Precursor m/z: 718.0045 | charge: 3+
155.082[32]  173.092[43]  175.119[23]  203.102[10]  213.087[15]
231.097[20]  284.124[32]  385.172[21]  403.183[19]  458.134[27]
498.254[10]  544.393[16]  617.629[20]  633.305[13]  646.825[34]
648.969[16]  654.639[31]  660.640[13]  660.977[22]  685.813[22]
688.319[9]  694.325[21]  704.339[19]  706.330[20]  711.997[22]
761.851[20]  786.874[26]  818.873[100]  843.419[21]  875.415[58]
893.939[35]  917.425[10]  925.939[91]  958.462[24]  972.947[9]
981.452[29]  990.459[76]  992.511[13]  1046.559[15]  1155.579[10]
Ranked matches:
1. ATETLNDDHYGM[+15.9949]EDIKKR [99%]
Modifications: oxidation on M12
Elemental formula: C89H142N26O34S
Calculated mass: 2150.9902 Da
Error: +0.7 ppm
Matched intensity: 85%
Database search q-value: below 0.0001
Order taken from the database: G11-D14, I15-K17
Peak annotations:
m/z 155.082: b2-H2O
m/z 173.092: b2
m/z 175.119: y1
m/z 203.102: TE-CO internal
m/z 213.087: TE-H2O internal
m/z 231.097: TE internal
m/z 284.124: b3-H2O
m/z 385.172: b4-H2O
m/z 403.183: b4
m/z 498.254: b5-H2O
m/z 544.393: y4
m/z 617.629: y15^3+
m/z 646.825: y10^2+
m/z 660.640: y16^3+
m/z 660.977: y16^3+ iso1
m/z 694.325: y17^3+
m/z 704.339: y11^2+
m/z 711.997: precursor-H2O^3+
m/z 761.851: y12^2+
m/z 786.874: y13-CH4SO^2+
m/z 818.873: y13^2+
m/z 843.419: y14-CH4SO^2+
m/z 875.415: y14^2+
m/z 893.939: y15-CH4SO^2+
m/z 917.425: y15-NH3^2+
m/z 925.939: y15^2+
m/z 958.462: y16-CH4SO^2+
m/z 981.452: y16-H2O^2+
m/z 990.459: y16^2+
m/z 992.511: y8
m/z 1155.579: y9

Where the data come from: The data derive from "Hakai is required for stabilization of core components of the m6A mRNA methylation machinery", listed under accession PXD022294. The sample was taken from Drosophila melanogaster. Sample details: strain: S2R+; material: cells; genotype: control knockdown (lacZ dsRNA). The protease here was trypsin. Measured on Q Exactive Plus (HCD).